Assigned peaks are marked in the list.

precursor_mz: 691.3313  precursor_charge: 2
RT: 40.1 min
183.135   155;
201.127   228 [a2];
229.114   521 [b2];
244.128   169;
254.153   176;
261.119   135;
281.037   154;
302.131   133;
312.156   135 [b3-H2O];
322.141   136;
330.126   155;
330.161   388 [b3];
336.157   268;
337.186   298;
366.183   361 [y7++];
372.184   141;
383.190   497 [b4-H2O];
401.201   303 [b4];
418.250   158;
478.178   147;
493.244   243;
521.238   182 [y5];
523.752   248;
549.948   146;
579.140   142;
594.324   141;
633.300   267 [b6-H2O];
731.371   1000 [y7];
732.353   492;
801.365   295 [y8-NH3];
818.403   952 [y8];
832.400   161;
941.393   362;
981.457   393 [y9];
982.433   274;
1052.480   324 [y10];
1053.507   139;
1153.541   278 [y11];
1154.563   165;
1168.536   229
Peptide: EVTAYSPLGSSDR
Assignment confidence: confident, 99%
Close rivals: none
Chemical formula: C58H92N16O23
Monoisotopic mass: 1380.6521 Da
Error: -2.9 ppm
Share of listed intensity explained: 55%
Taxon: Rattus norvegicus
Cleavage: one end was not made by the enzyme

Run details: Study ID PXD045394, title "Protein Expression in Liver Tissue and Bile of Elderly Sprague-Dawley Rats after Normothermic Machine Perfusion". The origin of the sample is Rattus norvegicus. Liver tissue homogenized and lyophilized; bile after 6 h perfusion; FASP digestion and desalting; nanoHPLC (UltiMate 3000) coupled to ESI-QTOF Impact II; ProteinScape label-free quantification, emPAI for bile. Experimental condition: strain: Sprague-Dawley; material: liver tissue. The peptides come from proteins digested with trypsin. Tandem mass spectra were obtained on impact II.